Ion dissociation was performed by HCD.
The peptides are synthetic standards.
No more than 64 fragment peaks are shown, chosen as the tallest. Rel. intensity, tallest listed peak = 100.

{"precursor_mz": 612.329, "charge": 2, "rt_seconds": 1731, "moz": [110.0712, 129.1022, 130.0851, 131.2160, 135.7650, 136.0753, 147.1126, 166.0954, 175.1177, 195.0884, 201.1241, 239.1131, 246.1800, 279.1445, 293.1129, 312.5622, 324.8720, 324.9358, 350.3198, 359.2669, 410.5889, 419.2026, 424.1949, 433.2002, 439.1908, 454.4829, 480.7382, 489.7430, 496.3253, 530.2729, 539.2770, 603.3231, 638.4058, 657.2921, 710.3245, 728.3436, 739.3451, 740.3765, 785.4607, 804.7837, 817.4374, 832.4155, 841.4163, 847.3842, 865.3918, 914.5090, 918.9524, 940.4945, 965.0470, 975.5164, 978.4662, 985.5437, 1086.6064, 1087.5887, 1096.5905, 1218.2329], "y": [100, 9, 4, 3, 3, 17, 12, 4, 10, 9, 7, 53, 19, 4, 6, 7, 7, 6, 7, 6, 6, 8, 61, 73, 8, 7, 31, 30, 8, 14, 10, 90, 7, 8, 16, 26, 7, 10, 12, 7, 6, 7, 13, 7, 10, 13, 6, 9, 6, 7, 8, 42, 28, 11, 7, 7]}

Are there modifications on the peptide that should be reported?
None to report.

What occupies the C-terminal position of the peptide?
Lysine (K).

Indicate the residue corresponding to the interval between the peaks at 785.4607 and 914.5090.
A residue mass of 129.0426, that of glutamate (E), matches the observed gap of 129.0483.

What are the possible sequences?
HTAEFAAHLVK - high, 99%

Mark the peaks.
y1 (147.1126); y2 (246.1800); y3 (359.2669); y4 (496.3253); y6 (638.4058); y7 (785.4607); y8 (914.5090); y9 (985.5437); y10 (1086.6064); b2 (239.1131); b4 (439.1908); b6 (657.2921); b7 (728.3436); b8 (865.3918); b8++ (433.2002); b9 (978.4662); b9++ (489.7430); b10++ (539.2770); y1-H2O (129.1022); y1-NH3 (130.0851); b7-H2O (710.3245); b8-H2O (847.3842); b8-H2O++ (424.1949); b9-H2O++ (480.7382); b10-H2O++ (530.2729); prec-H2O++ (603.3231); H immonium (110.0712)

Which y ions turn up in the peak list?
y1, y2, y3, y4, y6, y7, y8, y9 and y10.

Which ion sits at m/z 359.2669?
m/z 359.2669 is labelled y3, which refers to the last 3 residues (LVK), charge 1+.

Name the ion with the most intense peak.
The ion at m/z 110.0712 is H immonium, corresponding to the immonium ion of histidine.